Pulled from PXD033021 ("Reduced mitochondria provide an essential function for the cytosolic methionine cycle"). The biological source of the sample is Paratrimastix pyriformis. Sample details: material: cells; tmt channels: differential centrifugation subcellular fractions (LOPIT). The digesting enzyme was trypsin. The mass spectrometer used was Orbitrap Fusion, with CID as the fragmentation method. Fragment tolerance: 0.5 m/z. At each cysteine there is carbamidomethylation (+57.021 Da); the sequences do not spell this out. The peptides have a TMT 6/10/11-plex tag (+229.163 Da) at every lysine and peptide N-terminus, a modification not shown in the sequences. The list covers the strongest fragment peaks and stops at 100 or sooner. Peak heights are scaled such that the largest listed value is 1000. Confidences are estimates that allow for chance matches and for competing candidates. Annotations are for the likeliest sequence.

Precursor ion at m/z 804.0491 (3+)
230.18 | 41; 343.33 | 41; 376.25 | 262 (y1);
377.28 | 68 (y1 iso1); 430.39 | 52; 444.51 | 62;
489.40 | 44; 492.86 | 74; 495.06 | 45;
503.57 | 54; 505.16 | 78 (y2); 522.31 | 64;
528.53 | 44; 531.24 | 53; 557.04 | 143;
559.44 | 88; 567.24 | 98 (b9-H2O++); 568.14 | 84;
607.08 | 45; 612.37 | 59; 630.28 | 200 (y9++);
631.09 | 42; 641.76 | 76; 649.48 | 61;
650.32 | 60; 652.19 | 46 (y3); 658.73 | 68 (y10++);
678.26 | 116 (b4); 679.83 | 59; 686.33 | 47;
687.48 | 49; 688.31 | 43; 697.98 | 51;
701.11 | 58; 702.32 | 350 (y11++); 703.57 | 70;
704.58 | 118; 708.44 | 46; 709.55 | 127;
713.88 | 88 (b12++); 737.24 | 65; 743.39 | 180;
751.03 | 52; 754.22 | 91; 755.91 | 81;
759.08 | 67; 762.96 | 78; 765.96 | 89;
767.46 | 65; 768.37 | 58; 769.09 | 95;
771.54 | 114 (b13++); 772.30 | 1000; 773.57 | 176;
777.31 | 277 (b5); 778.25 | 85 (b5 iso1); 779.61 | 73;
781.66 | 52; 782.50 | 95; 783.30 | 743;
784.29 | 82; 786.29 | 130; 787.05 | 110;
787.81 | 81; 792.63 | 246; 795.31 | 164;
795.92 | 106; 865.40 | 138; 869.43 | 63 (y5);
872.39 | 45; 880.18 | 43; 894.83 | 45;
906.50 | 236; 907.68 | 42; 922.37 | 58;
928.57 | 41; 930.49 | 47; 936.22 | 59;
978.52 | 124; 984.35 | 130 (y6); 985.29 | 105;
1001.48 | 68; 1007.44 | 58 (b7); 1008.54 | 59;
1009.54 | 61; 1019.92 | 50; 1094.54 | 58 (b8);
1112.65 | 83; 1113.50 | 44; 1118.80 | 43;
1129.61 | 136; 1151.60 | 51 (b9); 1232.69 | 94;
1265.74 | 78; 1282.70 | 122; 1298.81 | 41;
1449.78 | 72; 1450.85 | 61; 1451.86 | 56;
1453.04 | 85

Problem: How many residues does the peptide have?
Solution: It contains 18 residues.

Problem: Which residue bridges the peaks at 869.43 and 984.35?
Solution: The observed gap, 114.92, agrees with the residue mass of aspartate (D), 115.03.

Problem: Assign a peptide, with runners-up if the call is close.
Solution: DGYLVTESGFGADCGM(+15.99)EK
Probability correct: 99%

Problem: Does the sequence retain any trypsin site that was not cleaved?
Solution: Count: 0.

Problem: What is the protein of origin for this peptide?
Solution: formate--tetrahydrofolate ligase (PAPYR_5119, A0ABQ8ULD5), residues 411 to 428.

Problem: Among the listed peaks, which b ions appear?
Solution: b4, b5, b7, b8, b9, b12 and b13.